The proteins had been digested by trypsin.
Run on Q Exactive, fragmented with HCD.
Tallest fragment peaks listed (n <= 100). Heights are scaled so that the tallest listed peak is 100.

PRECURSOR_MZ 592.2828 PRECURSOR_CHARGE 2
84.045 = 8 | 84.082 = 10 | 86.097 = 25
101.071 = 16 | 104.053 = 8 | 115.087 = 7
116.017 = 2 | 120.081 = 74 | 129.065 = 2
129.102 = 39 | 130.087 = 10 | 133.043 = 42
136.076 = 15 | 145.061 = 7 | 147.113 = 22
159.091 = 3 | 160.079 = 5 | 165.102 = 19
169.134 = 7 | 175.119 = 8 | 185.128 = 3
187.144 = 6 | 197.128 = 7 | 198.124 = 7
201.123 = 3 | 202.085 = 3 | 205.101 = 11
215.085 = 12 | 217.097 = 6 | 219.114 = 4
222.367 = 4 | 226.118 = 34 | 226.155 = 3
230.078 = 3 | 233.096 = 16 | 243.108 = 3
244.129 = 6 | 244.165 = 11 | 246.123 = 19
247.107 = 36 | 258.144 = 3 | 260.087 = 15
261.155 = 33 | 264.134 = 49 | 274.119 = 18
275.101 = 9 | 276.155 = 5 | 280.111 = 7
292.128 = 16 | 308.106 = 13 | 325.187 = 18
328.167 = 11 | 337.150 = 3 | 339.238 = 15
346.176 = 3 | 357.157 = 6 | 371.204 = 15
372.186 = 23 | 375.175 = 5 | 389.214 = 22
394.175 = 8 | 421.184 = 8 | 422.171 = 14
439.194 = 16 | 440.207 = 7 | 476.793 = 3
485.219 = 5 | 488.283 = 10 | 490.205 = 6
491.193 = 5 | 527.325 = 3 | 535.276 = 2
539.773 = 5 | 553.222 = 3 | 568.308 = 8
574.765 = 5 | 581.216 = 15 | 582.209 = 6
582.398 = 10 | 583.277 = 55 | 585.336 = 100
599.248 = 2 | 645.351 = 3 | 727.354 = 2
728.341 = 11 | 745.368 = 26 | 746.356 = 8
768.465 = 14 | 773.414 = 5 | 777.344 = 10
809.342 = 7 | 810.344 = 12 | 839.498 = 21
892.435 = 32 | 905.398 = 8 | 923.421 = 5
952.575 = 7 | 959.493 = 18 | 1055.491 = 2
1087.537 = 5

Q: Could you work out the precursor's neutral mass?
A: 1182.551 Da, i.e. (m/z − 1.00728) × 2.

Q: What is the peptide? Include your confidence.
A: QYFC(cam)PVQNK - confident

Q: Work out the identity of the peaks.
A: 84.045: immonium Q-NH3, 84.082: immonium K-NH3, 101.071: a1, 120.081: immonium F, 129.102: y1-H2O, 130.087: y1-NH3, 133.043: immonium C(cam), 136.076: immonium Y, 147.113: y1, 169.134: PV-CO internal, 197.128: PV internal, 243.108: QN internal, 244.129: y2-NH3, 261.155: y2, 264.134: a2, 274.119: b2-H2O, 275.101: b2-NH3, 280.111: FC(cam)-CO internal, 292.128: b2, 308.106: FC(cam) internal, 325.187: PVQ internal, 357.157: C(cam)PV internal, 371.204: y3-H2O, 372.186: y3-NH3, 389.214: y3, 421.184: b3-H2O, 422.171: b3-NH3, 439.194: b3, 485.219: C(cam)PVQ internal, 488.283: y4, 568.308: y5-NH3, 581.216: b4-H2O, 583.277: parent-H2O++, 585.336: y5, 728.341: y6-NH3, 745.368: y6, 777.344: b6-H2O, 892.435: y7, 905.398: b7-H2O, 1055.491: y8

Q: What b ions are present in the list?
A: b2 and b3.